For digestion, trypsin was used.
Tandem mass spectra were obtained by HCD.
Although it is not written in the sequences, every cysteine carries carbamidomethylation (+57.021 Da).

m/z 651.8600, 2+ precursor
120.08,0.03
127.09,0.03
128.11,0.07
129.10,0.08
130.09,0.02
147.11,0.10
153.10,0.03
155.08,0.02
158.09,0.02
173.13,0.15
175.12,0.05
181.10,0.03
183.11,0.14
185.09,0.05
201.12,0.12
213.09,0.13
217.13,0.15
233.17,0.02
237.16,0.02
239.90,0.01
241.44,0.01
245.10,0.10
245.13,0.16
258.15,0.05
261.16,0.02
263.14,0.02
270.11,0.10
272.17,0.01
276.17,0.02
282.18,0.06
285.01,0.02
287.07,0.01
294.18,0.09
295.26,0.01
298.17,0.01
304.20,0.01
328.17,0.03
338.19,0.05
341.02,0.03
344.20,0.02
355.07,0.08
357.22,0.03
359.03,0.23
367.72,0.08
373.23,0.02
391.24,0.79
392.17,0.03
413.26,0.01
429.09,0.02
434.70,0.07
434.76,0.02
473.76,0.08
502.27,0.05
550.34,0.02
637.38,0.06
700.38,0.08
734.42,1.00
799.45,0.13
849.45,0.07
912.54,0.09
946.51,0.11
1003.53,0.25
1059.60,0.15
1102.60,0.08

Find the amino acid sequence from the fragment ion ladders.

The precursor, m/z 651.8600 with charge state 2+, has neutral mass 1301.705 Da.

The y series goes from the C-terminus, and its starting value is water plus a proton (19.018):
y1 175.12: +156.10 = R
y2 338.19: +163.07 = Y
y4 550.34: +212.15 = maybe L/I + V; order not shown
y5 637.38: +87.04 = S
y6 734.42: +97.04 = P
y7 849.45: +115.03 = D
y8 946.51: +97.06 = P
y9 1003.53: +57.02 = G
y10 1102.60: +99.07 = V
Last y ion to MH+: 200.11 = maybe L/I + S, or T + V; order not shown

b series from the N-terminal end, starting value H+ (1.007):
b2 201.12: +200.11 = maybe L/I + S, or T + V; order not shown
b? 357.22: +156.10 = maybe R, or G + V; order not shown

Together the steps give <gap 200.11>VGPDPS<gap 212.15>YR, with each open stretch written as its mass.

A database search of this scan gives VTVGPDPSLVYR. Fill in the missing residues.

200.11 Da is VT, whose residues add up to 200.116.
212.15 Da is LV, whose residues add up to 212.152.
The peptide's calculated mass is 1301.698 Da.

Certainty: 99%
Ions assigned:
y6 734.42
y9 1003.53
a2 173.13
b2-H2O 183.11
internal PD 213.09
b2 201.12
y8 946.51
internal GPD 270.11
y10 1102.60
y8++ 473.76
y6++ 367.72
y7 849.45
y5 637.38
b3-H2O 282.18
y9++ 502.27
internal TVG 258.15
y1 175.12
internal PS 185.09
y2 338.19
internal GP-CO 127.09
b4 357.22
internal VY 263.14
y1-NH3 158.09
internal GP 155.08
y4 550.34